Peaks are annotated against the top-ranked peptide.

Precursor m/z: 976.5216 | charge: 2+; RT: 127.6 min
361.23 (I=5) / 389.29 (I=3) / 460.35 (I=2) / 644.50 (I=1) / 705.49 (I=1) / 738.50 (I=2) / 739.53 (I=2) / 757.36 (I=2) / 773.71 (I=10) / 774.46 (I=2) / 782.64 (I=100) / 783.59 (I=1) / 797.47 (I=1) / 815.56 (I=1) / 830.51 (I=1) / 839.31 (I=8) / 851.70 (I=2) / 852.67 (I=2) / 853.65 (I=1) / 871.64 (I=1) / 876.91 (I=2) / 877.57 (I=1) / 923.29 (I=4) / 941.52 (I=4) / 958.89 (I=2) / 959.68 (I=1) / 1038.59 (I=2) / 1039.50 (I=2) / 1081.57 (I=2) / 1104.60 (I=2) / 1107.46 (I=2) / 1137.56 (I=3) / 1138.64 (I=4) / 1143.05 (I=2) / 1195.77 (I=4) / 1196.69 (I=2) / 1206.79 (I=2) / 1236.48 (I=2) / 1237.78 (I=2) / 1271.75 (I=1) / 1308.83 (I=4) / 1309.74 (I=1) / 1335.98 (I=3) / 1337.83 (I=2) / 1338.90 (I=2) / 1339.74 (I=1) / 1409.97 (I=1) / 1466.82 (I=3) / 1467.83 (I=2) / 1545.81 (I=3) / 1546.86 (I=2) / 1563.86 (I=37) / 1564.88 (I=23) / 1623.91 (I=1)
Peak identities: {"y4": 460.35, "y6": 738.50, "y9": 1081.57, "y10": 1195.77, "y11": 1308.83, "y13": 1466.82, "y14": 1563.86, "y14++": 782.64, "y15++": 839.31, "b4": 389.29, "b8": 757.36, "y14-H2O": 1545.81, "y14-H2O++": 773.71, "a4": 361.23, "y11 isotope": 1309.74, "y13 isotope": 1467.83, "y14 isotope": 1564.88}
Top hit: AGFIPGTLNTEIYDSIIK (very high)
Modified residues: none | Molecular formula: C90H142N20O28 | Precursor mass error: -0.8 ppm | Intensity explained: 75% | Order not fixed by the main ion series: A1-F3, G6-T7, T10-I12, Y13-D14, S15-K18

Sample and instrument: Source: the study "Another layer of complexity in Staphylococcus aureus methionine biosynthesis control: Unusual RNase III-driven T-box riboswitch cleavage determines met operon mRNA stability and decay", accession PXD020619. Sampled organism(s): Staphylococcus aureus subsp. aureus str. Newman. Sample details: strain: Newman; material: cells; medium: chemically defined medium without methionine; treatment: methionine addition after methionine deprivation; dose: 10 mM methionine; time: 240 min after methionine addition; method: Orbitrap Elite, label-free. enzyme=trypsin. Peptides were fragmented with CID. Expect fragment mass errors of up to 0.5 m/z.